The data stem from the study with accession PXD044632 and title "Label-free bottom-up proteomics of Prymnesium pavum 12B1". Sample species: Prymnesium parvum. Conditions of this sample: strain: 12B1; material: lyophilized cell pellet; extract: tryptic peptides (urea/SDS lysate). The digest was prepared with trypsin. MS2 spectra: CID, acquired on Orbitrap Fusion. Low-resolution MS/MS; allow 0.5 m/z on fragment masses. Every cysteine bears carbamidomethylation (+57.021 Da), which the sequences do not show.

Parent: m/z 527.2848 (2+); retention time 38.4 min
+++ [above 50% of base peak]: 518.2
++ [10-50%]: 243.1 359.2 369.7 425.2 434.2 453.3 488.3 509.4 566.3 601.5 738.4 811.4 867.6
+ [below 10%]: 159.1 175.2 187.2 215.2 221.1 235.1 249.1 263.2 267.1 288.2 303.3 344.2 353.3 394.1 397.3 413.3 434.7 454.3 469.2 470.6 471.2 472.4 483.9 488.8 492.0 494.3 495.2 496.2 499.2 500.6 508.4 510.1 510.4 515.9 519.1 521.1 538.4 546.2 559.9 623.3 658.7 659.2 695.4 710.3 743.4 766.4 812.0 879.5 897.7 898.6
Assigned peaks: [(175.2, "y1"), (359.2, "y3"), (488.3, "y4"), (601.5, "y5"), (738.4, "y6"), (369.7, "y6 2+"), (867.6, "y7"), (434.2, "y7 2+"), (483.9, "y8 2+"), (187.2, "b2"), (453.3, "b4"), (566.3, "b5"), (695.4, "b6"), (766.4, "b7"), (879.5, "b8"), (471.2, "y4-NH3"), (159.1, "a2"), (425.2, "a4 or y7-H2O 2+"), (518.2, "precursor-H2O 2+"), (454.3, "b4 isotope")]
Possible peptides:
1) SVEHLEALR (0.99)
Modified residues: none
Calculated mass: 1052.5615 Da
Mass error: -6.1 ppm
Intensity explained: 62%
Backbone bonds with an ion: 8 of 8
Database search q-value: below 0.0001
Protein match: Uncharacterized protein (AB1Y20_018065, A0AB34JPV1)
Measured neutral mass: 1052.555 Da
Residues the ladder does not order: none